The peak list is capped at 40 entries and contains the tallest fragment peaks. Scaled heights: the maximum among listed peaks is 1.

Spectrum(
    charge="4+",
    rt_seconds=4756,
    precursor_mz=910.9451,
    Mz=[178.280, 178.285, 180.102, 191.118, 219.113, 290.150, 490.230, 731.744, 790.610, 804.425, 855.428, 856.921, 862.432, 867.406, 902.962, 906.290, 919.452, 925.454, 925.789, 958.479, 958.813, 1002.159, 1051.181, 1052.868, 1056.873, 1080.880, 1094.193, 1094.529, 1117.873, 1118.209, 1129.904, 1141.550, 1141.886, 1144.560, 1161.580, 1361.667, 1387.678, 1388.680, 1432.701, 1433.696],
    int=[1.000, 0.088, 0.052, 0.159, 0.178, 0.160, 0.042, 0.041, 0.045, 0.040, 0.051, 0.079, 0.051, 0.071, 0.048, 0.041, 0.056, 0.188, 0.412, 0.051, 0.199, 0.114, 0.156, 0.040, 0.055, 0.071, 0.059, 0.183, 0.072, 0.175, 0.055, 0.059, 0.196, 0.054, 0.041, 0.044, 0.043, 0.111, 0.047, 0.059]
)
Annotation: 925.789 is y24^3 M+1 | 1141.886 is y30^3 M+1 | 925.454 is y24^3 | 1094.529 is y28^3 M+1 | 219.113 is b2 | 1118.209 is y29^3 M+1 | 290.150 is b3 | 191.118 is a2 | 1051.181 is y27^3 | 1002.159 is y26^3 | 1117.873 is y29^3 | 867.406 is b8 | 1141.550 is y30^3 | 1094.193 is y28^3 | 1433.696 is y12 M+1 | 919.452 is y7 | 1144.560 is y9-NH3 | 958.479 is y25^3 | 1432.701 is y12 | 1361.667 is y11 | 1387.678 is y24^2 | 490.230 is b5 | 1161.580 is y9 | 804.425 is y6
Interpretation: AFAAEFMVPDFKQEDQAVIAAAEELDKDDWLK
Conf.: probable
Alternatives: -
Molecular formula: C165H246N38O53S
Error: +1.9 ppm
Matched intensity: 57%
Bonds covered: 12 of 31
Protein: Isochorismate synthase MenF (menF, P23973)

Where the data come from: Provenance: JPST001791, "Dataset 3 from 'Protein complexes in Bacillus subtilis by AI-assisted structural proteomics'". Species: Bacillus subtilis subsp. subtilis str. 168. Sample details: strain: 168; material: cells, soluble proteome; treatment: in-cell crosslinking with DSSO; extract: crosslinked peptides enriched by cation exchange and size exclusion chromatography. Proteolysis was carried out with trypsin. Tandem mass spectra were obtained on Orbitrap Fusion Lumos.